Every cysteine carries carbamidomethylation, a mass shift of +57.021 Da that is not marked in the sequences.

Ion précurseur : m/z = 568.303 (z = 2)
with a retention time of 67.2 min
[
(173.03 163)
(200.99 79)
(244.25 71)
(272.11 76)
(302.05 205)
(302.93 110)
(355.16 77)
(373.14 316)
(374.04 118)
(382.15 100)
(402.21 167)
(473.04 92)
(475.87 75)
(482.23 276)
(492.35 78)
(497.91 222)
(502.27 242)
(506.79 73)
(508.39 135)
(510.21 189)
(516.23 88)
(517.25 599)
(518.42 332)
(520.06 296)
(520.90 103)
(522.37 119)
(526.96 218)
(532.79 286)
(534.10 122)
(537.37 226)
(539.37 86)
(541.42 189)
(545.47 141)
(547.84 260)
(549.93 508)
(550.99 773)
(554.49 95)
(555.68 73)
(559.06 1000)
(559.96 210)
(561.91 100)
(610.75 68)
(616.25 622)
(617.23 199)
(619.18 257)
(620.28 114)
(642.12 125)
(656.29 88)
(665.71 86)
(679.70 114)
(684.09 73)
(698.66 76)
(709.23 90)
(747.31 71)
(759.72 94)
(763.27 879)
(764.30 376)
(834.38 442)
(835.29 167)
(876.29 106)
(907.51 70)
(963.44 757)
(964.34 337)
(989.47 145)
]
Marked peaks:
b2: 173.03
b3: 302.05
b4-H2O: 355.16
b4: 373.14
y7^2: 382.15
y4: 402.21
y9^2: 482.23
y5: 517.25
b5: 520.06
b5 13C: 520.90
p-H2O^2: 559.06
y6: 616.25
y6 13C: 617.23
b6: 619.18
b6 13C: 620.28
y7: 763.27
y7 13C: 764.30
y8: 834.38
y8 13C: 835.29
b9: 876.29
y9: 963.44
y9 13C: 964.34
b10: 989.47
Proposed peptide: TAEAFVDAALK
Reliability: very strong, 99%
Mods: none
Monoisotopic mass: 1134.5921 Da
Explained intensity: 55%
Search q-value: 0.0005
Order not fixed by the main ion series: T1-A2

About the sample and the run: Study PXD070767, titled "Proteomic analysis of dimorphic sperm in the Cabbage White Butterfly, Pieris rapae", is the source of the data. The sample comes from Pieris rapae rapae. Protease used: trypsin. The instrument in this experiment was Orbitrap Fusion Lumos; ions were fragmented by CID. The fragment scans are low resolution (about ±0.5 m/z).